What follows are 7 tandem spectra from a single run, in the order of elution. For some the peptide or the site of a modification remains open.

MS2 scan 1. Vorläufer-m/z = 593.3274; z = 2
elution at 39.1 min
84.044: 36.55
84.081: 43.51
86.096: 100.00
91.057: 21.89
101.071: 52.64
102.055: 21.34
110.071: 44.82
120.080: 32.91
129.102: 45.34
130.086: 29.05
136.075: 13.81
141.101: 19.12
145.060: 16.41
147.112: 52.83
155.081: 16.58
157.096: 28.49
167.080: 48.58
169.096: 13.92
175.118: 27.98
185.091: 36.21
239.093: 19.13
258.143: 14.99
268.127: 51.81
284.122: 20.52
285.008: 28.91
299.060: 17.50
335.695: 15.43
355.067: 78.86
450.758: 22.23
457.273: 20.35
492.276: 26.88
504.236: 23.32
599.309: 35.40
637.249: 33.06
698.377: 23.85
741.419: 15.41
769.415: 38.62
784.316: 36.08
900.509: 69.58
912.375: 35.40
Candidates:
1) PSTPSQSLQLK - 60%
Annotation: 147.112 = y1, 900.509 = y8, 450.758 = y8^2, 185.091 = b2, 129.102 = y1-18, 130.086 = y1-17, 492.276 = y9-18^2, 167.080 = b2-18, 268.127 = b3-18, 157.096 = a2, 258.143 = a3, 84.044 = Imm-Q-17, 84.081 = Imm-K-17, 86.096 = Imm-L/I, 101.071 = Imm-Q

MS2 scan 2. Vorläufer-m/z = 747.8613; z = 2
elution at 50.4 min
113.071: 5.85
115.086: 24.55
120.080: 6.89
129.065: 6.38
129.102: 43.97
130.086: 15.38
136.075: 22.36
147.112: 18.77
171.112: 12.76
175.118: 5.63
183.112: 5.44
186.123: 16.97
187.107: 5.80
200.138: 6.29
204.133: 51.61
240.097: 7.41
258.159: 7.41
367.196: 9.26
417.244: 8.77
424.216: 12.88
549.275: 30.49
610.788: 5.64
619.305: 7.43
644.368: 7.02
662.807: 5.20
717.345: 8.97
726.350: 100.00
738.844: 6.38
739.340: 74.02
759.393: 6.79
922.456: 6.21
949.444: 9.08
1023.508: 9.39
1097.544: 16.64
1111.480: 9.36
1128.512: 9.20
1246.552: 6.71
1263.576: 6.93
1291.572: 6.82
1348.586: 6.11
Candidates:
1) IGADN[+0.9840]TYDVQGGVGK - 75%
2) IGADNTYDVQGGVGK with an M+1 precursor - 20%
Either deamidation, or the instrument picked a heavier isotope.
Annotation (top candidate): 147.112 = y1, 204.133 = y2, 417.244 = y5, 644.368 = y7, 759.393 = y8, 922.456 = y9, 1023.508 = y10, 662.807 = y13^2, 171.112 = b2, 1291.572 = b13, 1348.586 = b14, 129.102 = y1-18, 130.086 = y1-17, 186.123 = y2-18, 187.107 = y2-17, 1263.576 = a13, 738.844 = p-18^2, 739.340 = p-17^2, 129.065 = GA internal, 136.075 = Imm-Y

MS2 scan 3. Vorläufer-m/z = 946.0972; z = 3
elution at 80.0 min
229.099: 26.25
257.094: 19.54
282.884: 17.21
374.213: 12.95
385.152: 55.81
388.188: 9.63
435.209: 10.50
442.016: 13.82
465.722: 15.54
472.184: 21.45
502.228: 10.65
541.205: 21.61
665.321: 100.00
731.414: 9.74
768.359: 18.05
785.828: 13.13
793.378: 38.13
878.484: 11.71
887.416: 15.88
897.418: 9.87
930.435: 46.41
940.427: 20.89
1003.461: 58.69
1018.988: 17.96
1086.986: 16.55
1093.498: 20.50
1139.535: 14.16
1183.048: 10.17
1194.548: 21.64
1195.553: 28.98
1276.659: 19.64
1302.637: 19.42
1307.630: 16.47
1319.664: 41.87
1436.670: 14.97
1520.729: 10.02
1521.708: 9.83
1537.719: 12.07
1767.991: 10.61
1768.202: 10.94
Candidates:
1) C[+39.9949]LQSSSGKPDQQTELTYHQPYTER - 75%
Annotation: 665.321 = y5, 793.378 = y6, 930.435 = y7, 465.722 = y7^2, 1093.498 = y8, 1194.548 = y9, 1307.630 = y10, 1436.670 = y11, 1537.719 = y12, 897.418 = y14^2, 1003.461 = y16^2, 1139.535 = y19^2, 1183.048 = y20^2, 257.094 = b2, 385.152 = b3, 472.184 = b4, 388.188 = y6-18^2, 541.205 = b5-18, 229.099 = a2, 940.427 = p-17^3, 1195.553 = y9 iso1

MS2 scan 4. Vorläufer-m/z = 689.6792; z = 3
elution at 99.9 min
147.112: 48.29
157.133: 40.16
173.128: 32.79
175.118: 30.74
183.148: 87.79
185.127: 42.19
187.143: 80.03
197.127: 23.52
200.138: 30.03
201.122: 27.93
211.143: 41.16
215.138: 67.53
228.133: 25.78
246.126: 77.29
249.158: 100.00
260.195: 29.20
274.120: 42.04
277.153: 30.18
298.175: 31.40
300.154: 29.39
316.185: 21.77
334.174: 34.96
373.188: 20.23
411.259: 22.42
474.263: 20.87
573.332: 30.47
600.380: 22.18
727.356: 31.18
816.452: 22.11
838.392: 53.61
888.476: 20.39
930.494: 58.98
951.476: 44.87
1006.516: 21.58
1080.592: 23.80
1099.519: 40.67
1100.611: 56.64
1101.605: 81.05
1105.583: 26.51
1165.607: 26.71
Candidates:
1) PITSAEQLQDDLETHELK - 85%
Chemical formula: C88H143N23O34
Monoisotopic mass: 2066.0168 Da
Error: -0.5 ppm
Annotation: 147.112 = y1, 260.195 = y2, 1099.519 = y9, 211.143 = b2, 727.356 = b7, 951.476 = b9-17, 183.148 = a2

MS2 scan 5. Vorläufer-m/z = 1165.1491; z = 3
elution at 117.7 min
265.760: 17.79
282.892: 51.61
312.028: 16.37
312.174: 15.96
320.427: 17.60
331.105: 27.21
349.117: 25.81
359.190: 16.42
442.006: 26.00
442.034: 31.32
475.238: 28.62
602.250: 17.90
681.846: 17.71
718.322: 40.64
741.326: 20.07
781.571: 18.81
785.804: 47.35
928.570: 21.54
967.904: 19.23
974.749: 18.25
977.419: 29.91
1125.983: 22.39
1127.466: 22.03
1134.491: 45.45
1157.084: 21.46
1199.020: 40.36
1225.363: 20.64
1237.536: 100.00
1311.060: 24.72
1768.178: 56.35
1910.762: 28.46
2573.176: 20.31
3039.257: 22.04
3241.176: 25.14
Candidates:
1) C[+57.0215]STC[+57.0215]SC[+57.0215]VLEGAPFITDDNNNPYC[+57.0215]VQDYHR with an M+1 precursor - 90%
Chemical formula: C144H214N42O52S4
Monoisotopic mass: 3491.4275 Da
Annotation: 312.174 = y2, 475.238 = y3, 718.322 = y5, 977.419 = y7, 1237.536 = y9, 1910.762 = y15, 1134.491 = y18^2, 349.117 = b3, 1125.983 = y18-17^2, 1311.060 = y22-17^2, 331.105 = b3-18

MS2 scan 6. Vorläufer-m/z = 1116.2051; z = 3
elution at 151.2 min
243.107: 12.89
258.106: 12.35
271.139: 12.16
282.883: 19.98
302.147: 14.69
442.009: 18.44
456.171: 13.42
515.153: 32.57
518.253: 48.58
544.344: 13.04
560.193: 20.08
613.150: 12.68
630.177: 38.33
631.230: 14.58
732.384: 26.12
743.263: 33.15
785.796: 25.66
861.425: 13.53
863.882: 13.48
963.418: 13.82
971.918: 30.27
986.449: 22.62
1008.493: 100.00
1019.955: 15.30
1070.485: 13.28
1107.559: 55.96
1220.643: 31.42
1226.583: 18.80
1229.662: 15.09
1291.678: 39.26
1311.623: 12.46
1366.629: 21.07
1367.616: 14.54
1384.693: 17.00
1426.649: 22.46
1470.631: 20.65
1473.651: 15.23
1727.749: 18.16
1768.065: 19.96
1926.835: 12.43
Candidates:
1) C[+57.0215]AGN[-17.0265]EDIITLRAEDNADTLALVFETLNQEK - 70%
Annotation: 518.253 = y4, 732.384 = y6, 861.425 = y7, 1008.493 = y8, 1107.559 = y9, 1220.643 = y10, 1291.678 = y11, 515.153 = b5, 630.177 = b6, 743.263 = b7, 1226.583 = b11, 1426.649 = b13, 863.882 = b16^2, 971.918 = b18^2, 613.150 = b6-17, 1019.955 = b19-17^2, 243.107 = NQ internal, 258.106 = QE internal

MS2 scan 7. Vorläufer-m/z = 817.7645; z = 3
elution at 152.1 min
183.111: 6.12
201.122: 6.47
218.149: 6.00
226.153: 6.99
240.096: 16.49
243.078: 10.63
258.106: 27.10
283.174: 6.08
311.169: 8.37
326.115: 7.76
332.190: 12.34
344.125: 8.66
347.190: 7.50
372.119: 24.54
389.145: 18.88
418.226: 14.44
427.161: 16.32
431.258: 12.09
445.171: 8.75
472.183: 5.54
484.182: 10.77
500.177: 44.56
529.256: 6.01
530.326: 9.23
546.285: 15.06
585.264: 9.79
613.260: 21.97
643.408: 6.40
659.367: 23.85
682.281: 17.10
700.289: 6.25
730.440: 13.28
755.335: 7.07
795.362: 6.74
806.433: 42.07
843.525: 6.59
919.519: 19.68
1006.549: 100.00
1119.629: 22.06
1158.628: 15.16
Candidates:
1) C[+39.9949]TVTGPGVGPTVAIGEELSLVVNAK - 40%
Annotation: 218.149 = y2, 332.190 = y3, 431.258 = y4, 530.326 = y5, 643.408 = y6, 730.440 = y7, 843.525 = y8, 1158.628 = y11, 344.125 = b3, 445.171 = b4, 755.335 = b8, 201.122 = y2-17, 326.115 = b3-18, 427.161 = b4-18, 484.182 = b5-18, 311.169 = GPGV internal

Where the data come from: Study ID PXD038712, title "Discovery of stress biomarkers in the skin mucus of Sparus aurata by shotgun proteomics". Species of origin: Sparus aurata. Experimental condition: material: skin mucus; treatment: repeated net-handling. Digested with trypsin. The spectra were recorded on Q Exactive.